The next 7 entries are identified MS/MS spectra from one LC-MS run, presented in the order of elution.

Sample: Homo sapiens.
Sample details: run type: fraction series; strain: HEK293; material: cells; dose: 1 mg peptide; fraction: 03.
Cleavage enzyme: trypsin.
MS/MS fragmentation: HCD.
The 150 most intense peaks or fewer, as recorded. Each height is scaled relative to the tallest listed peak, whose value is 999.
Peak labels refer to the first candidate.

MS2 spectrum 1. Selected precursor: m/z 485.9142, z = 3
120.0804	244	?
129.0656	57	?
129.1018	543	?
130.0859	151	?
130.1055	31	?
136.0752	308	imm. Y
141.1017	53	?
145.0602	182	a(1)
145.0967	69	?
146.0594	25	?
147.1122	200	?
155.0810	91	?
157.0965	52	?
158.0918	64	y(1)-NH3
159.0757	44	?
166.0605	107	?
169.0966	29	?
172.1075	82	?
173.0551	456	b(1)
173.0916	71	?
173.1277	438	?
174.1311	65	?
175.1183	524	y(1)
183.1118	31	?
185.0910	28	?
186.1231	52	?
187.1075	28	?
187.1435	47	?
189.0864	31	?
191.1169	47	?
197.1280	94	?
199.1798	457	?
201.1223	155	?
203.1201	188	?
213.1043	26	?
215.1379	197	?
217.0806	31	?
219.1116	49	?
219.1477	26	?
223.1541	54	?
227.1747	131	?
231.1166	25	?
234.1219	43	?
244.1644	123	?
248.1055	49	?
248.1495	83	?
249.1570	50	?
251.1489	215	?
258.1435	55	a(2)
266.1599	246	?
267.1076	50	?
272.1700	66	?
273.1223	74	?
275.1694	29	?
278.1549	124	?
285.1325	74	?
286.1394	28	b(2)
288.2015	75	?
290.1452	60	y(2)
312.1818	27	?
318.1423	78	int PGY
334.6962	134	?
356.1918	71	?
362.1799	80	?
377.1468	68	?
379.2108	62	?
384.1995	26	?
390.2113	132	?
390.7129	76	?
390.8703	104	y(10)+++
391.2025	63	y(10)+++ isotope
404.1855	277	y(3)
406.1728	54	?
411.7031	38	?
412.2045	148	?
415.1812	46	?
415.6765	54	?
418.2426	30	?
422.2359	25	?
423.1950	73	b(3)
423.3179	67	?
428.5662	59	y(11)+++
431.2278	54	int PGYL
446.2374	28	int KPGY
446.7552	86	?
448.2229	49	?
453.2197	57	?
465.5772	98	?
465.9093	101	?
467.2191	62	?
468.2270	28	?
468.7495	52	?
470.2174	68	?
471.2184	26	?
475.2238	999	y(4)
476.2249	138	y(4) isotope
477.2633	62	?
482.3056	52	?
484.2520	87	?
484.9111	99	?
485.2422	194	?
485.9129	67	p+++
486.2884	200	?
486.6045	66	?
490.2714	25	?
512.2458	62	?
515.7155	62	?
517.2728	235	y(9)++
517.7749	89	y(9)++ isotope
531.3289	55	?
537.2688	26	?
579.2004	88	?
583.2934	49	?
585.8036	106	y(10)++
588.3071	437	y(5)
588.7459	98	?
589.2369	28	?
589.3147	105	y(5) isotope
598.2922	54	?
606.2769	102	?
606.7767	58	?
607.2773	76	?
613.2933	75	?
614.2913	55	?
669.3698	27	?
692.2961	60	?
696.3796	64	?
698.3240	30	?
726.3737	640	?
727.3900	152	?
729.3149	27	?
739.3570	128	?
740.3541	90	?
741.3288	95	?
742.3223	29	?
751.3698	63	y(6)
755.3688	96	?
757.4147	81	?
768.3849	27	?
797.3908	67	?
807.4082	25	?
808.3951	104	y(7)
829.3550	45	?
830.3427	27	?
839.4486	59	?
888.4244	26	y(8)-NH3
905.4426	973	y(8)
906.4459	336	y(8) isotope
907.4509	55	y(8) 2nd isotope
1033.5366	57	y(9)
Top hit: [+43.0058]-EIHKPGYLANDR
Confidence: 0.99
Protein: Radixin (RDX, P35241)

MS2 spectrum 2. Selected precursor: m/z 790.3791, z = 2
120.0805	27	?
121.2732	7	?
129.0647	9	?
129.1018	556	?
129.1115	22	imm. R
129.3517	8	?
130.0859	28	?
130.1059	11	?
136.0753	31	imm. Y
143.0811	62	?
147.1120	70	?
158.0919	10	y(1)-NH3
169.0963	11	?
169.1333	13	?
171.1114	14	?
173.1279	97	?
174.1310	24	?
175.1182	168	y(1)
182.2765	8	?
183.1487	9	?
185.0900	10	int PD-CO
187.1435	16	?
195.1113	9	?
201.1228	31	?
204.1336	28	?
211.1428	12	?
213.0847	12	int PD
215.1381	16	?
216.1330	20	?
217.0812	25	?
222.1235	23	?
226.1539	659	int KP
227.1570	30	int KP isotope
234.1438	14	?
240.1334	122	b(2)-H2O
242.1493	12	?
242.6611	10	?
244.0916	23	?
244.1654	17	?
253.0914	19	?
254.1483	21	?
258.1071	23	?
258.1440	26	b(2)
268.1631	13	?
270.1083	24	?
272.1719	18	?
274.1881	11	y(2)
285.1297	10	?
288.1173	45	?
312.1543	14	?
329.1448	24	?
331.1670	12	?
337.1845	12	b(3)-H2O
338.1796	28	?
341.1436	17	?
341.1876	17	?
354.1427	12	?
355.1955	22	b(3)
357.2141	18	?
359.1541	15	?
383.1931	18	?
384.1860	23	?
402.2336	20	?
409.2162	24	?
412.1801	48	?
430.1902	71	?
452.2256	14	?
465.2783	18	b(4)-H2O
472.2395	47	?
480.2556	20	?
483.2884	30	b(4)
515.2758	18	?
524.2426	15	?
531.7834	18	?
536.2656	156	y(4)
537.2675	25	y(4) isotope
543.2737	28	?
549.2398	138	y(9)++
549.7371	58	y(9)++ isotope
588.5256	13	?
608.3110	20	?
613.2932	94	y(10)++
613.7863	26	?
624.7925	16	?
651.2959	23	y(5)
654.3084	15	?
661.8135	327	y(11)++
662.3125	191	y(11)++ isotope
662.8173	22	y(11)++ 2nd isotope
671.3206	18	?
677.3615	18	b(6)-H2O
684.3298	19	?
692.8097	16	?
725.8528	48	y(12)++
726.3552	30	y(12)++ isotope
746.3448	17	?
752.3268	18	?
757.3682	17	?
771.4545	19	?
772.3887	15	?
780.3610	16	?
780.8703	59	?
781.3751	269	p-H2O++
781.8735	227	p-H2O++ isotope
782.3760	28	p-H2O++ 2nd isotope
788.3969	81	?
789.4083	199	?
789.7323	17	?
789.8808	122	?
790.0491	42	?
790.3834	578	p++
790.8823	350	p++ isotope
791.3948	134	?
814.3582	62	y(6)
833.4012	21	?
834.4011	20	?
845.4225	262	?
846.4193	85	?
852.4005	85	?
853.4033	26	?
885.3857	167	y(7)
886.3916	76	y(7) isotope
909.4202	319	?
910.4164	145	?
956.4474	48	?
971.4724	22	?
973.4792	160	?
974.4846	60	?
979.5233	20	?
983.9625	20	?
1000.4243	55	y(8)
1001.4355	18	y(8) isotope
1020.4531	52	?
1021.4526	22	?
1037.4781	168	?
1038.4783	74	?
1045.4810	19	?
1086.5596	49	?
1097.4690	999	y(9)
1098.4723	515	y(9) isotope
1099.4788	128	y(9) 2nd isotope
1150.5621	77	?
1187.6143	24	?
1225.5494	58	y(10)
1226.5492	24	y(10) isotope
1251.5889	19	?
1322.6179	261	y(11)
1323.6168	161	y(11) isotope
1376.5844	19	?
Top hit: EKPKPDAYDMMVR
Confidence: 0.99
Protein: Nucleolar protein 14 (NOP14, P78316)

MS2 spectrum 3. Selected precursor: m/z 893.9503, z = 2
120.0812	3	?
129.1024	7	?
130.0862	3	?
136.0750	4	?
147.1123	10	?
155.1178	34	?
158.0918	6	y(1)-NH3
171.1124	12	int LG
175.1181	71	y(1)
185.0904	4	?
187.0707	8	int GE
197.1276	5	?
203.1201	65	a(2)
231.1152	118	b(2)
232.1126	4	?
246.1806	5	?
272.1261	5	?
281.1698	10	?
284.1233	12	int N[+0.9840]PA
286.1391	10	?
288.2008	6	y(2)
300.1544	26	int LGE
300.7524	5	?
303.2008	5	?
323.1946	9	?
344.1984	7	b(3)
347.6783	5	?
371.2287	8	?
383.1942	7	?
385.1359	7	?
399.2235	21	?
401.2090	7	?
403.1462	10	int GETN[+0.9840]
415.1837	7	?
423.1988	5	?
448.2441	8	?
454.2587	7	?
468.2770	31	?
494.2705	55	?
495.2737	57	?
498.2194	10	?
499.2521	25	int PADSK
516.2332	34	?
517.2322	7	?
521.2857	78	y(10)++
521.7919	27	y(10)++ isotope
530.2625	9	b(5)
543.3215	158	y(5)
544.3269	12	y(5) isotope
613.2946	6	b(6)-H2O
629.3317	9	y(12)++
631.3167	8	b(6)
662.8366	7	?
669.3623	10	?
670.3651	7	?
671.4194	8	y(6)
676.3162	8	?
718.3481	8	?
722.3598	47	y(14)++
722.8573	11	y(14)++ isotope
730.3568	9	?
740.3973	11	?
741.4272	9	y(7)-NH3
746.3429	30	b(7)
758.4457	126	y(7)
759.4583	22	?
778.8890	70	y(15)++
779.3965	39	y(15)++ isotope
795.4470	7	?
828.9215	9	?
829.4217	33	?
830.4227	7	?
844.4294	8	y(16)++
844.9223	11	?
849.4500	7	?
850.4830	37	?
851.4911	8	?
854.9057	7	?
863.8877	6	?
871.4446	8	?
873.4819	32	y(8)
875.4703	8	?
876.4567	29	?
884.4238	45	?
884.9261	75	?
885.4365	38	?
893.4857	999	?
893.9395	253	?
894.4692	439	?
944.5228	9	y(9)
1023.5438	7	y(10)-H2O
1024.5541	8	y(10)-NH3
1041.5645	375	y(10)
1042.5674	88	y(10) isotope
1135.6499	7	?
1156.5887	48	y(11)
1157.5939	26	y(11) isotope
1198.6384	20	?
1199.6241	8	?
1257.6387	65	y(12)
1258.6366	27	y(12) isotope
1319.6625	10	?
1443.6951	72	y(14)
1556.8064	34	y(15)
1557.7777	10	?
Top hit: VMLGETN[+0.9840]PADSKPGTIR
Confidence: 0.99

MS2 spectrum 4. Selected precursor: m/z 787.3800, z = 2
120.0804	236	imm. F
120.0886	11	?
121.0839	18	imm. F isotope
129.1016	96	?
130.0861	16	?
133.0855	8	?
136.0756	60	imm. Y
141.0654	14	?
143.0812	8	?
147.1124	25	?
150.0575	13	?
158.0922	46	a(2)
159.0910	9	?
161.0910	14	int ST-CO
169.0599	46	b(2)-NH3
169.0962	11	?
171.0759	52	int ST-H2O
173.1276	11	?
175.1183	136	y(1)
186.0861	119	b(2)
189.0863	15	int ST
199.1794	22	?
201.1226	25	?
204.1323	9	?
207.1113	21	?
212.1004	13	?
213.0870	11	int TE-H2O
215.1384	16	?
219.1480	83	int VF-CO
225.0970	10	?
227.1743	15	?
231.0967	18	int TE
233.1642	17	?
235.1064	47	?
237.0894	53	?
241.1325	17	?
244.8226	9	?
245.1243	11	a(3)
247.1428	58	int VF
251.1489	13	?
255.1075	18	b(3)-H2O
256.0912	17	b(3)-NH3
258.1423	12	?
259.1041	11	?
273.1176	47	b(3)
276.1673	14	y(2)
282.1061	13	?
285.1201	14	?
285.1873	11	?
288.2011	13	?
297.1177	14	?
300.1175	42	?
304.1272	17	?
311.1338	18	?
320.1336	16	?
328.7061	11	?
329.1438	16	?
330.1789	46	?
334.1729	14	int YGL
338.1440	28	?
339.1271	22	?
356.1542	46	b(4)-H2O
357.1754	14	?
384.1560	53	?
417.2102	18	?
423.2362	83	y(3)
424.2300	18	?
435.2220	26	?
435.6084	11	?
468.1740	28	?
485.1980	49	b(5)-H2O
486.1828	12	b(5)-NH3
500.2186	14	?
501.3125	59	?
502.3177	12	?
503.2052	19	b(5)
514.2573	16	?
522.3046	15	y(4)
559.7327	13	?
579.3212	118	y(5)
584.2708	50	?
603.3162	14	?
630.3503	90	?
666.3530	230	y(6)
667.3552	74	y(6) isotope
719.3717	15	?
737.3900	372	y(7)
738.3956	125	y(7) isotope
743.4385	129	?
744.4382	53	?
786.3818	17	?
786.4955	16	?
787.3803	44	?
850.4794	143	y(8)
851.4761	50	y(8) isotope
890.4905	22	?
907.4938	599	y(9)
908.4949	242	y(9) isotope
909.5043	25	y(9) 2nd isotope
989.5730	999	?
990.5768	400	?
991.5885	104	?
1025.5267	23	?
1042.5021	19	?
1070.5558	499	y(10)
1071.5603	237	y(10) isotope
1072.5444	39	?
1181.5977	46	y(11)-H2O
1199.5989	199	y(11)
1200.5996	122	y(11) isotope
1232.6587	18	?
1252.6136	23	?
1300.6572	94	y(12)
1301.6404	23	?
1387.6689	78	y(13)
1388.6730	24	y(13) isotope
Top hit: ANSTEYGLASGVFTR picked at isotope +1
Confidence: 0.90
Protein: Mitochondrial 10-formyltetrahydrofolate dehydrogenase (ALDH1L2, Q3SY69)

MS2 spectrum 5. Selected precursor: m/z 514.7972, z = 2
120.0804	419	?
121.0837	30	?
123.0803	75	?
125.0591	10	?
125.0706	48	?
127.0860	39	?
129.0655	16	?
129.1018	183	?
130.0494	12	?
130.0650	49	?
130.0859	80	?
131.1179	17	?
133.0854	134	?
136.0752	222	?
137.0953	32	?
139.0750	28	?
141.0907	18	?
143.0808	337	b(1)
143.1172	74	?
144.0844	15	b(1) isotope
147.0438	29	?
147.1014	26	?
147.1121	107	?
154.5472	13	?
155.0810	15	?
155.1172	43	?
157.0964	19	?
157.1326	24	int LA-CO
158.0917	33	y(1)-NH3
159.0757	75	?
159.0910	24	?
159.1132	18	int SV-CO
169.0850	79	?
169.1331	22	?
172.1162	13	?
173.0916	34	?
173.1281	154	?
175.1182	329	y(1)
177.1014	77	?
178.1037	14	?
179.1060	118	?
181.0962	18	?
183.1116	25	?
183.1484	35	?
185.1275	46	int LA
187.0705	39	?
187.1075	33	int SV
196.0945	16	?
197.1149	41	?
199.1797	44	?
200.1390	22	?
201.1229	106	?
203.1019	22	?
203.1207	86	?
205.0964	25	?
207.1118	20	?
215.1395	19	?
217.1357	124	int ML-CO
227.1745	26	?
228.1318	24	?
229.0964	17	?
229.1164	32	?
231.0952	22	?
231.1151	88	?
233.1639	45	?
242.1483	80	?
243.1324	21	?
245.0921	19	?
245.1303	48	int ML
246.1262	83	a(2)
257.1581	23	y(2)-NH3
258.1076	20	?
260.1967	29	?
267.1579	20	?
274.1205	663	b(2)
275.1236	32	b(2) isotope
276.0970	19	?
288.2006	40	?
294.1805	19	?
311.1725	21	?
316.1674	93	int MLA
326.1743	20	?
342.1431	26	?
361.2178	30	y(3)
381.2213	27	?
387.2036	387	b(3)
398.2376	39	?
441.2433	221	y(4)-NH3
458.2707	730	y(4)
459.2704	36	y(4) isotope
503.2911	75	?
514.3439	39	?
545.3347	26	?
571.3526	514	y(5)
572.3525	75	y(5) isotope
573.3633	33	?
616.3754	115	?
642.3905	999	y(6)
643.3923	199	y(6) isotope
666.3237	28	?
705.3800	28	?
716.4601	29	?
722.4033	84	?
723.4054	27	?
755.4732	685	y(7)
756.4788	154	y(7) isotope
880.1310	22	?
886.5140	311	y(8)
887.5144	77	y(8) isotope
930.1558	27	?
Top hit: [+43.0058]-VMLALPSVR
Confidence: 0.99
Protein: Protein phosphatase 1 regulatory subunit 7 (PPP1R7, Q15435)

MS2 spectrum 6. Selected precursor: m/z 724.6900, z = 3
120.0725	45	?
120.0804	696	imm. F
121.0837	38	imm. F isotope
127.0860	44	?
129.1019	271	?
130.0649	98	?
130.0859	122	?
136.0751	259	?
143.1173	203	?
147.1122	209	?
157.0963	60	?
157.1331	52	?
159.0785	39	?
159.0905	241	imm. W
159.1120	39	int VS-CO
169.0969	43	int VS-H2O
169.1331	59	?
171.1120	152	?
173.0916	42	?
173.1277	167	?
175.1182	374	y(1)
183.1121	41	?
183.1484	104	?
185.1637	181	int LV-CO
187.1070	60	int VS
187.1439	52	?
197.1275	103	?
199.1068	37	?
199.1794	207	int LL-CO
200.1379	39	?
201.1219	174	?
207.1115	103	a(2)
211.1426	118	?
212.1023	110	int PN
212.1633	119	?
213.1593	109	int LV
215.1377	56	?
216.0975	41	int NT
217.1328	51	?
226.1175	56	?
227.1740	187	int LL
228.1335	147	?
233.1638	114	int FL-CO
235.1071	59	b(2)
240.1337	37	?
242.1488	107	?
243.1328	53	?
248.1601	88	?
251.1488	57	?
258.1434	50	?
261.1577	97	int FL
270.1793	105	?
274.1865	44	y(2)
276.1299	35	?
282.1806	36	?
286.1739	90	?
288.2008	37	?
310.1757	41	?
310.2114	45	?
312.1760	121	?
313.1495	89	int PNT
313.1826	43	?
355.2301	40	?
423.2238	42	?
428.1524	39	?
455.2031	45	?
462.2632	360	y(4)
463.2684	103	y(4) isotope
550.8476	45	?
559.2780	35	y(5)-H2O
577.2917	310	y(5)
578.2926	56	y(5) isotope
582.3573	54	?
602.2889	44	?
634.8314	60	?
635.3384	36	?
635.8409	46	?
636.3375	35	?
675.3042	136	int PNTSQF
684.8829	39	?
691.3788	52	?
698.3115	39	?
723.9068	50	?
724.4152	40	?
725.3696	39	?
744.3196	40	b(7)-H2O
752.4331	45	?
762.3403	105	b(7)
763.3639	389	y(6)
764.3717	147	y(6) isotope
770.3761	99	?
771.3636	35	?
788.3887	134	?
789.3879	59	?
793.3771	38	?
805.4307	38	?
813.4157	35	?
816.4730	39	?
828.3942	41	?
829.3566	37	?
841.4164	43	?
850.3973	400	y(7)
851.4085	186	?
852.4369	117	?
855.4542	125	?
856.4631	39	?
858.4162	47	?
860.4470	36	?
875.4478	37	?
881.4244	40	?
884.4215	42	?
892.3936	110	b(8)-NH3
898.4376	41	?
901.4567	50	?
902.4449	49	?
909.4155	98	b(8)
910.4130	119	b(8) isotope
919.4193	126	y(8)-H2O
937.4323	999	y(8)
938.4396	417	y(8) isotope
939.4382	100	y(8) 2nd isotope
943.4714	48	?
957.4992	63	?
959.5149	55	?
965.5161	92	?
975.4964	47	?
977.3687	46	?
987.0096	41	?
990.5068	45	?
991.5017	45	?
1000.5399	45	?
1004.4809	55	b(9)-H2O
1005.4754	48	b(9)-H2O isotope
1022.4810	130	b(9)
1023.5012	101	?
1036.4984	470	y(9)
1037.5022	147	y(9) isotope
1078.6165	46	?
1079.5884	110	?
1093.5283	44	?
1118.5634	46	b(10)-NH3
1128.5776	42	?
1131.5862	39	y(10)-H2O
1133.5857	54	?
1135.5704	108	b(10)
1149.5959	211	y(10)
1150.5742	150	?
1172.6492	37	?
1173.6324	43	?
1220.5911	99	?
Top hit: FSPNTSQFLLVSSWDTSVR picked at isotope +1
Confidence: 0.90
Protein: Mitotic checkpoint protein BUB3 (BUB3, O43684)

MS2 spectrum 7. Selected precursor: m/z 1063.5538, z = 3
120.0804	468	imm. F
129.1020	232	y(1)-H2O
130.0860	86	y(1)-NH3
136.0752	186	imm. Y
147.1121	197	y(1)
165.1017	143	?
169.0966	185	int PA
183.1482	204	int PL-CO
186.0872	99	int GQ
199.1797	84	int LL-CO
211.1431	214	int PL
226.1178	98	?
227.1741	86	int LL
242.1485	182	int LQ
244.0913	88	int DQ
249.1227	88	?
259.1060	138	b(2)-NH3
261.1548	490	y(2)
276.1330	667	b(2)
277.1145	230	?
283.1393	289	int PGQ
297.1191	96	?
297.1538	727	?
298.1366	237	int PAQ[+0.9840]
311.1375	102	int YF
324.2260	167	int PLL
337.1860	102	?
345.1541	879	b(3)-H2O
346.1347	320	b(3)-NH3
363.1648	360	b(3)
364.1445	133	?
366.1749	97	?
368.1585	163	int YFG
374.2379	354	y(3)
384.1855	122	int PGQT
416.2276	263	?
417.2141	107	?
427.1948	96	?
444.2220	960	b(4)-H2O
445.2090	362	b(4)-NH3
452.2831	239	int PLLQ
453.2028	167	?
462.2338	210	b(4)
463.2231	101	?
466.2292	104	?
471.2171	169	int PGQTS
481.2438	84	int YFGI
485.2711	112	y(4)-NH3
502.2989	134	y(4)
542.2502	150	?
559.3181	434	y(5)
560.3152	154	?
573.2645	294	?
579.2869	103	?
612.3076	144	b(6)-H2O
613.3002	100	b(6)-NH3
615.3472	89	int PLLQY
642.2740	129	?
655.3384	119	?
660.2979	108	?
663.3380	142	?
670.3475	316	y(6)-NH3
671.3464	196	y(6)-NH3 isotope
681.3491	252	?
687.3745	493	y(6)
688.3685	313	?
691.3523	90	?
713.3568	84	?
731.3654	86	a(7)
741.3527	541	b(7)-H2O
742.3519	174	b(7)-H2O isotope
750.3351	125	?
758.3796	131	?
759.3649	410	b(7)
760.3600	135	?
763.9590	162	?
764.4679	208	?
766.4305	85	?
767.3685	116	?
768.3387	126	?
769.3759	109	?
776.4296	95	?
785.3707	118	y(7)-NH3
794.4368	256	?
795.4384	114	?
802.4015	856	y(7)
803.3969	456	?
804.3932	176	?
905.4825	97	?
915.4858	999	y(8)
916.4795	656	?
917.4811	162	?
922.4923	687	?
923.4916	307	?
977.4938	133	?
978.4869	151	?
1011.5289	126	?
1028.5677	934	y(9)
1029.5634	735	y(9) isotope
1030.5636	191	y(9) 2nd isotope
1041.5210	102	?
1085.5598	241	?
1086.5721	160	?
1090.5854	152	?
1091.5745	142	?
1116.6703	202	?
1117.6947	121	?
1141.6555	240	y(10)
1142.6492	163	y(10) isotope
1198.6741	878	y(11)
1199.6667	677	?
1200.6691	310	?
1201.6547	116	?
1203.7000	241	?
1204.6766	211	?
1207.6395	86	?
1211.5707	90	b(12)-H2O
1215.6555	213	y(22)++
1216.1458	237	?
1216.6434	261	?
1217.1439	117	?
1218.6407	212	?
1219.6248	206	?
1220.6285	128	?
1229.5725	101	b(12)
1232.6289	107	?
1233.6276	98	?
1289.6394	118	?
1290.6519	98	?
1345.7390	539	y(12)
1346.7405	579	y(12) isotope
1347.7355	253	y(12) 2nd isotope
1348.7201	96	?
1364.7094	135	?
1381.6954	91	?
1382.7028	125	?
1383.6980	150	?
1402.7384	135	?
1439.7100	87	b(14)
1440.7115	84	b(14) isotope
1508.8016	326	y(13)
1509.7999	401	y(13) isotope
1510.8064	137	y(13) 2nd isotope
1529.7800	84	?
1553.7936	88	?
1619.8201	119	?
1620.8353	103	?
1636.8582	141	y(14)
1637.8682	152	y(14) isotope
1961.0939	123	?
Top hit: FQSVPAQ[+0.9840]PGQTSPLLQYFGILLDQGQLNK
Confidence: 0.95
Protein: Clathrin heavy chain 1 (CLTC, Q00610)